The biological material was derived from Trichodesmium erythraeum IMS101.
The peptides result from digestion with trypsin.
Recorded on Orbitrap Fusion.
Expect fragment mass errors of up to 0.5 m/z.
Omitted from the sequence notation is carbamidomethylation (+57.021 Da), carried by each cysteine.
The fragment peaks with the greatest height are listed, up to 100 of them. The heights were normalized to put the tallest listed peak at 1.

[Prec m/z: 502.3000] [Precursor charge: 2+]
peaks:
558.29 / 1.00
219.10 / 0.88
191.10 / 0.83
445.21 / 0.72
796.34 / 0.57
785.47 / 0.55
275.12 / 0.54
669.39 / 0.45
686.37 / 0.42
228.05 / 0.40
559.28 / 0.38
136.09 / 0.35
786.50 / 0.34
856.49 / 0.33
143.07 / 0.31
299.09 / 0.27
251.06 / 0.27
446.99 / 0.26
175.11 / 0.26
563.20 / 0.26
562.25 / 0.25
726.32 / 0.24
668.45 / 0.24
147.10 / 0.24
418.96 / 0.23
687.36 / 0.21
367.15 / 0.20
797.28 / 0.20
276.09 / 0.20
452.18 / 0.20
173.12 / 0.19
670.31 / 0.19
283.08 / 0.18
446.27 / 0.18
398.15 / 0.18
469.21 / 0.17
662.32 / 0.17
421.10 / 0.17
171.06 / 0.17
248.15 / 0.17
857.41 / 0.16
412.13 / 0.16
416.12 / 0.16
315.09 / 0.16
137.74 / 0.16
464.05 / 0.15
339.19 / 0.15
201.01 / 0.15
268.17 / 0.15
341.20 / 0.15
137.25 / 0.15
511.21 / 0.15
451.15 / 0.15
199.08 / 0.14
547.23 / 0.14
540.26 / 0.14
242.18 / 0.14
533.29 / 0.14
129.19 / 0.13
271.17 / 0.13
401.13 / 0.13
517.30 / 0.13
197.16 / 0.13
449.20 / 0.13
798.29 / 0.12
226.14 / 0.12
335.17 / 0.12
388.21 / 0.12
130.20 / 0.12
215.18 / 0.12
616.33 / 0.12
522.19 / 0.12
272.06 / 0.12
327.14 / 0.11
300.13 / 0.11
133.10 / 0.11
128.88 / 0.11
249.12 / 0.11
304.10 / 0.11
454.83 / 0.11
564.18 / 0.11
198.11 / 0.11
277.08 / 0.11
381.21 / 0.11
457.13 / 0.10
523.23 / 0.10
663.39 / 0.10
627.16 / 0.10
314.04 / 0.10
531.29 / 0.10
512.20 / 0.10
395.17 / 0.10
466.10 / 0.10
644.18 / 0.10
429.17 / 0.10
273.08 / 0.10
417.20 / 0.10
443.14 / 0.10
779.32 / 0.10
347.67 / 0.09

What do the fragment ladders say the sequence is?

Charge 2+ and m/z 502.3000 put the neutral mass of the precursor at 1002.585 Da.

Stepping through the y ions from the C-terminus, beginning from water plus a proton (19.018):
y1 147.10: +128.08 = K/Q
y? 275.12: +128.02 = tentatively K/Q, or A + G, order unknown
y? 388.21: +113.09 = L/I
y? 445.21: +57.00 = G
y? 558.29: +113.08 = L/I
y? 686.37: +128.08 = K/Q
y? 785.47: +99.10 = V
y? 856.49: +71.02 = A
Taking the last y ion from MH+ leaves 147.10 = F

We read the b series from the N-terminus, starting from a proton (1.007):
b2 219.10: +218.09 = tentatively A + F, or A + M(+15.99), or M + S, order unknown
b? 616.33: +397.23 = residues not identified by this step

From these steps alone: FAV(K/Q)LGL<gap 128.02>(K/Q). L stands for leucine or isoleucine, which have the same mass.

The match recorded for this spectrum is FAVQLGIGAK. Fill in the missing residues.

GA accounts for the 128.02 gap (calc. 128.059).
The whole peptide comes to 1002.586 Da, against 1002.585 measured.

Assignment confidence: very strong, 99%
Identified fragments: 147.10 is y1 | 191.10 is a2 | 219.10 is b2 | 275.12 is y3 | 388.21 is y4 | 429.17 is b4-NH3 | 445.21 is y5 | 558.29 is y6 | 616.33 is b6 | 686.37 is y7 | 687.36 is y7 iso1 | 785.47 is y8 | 856.49 is y9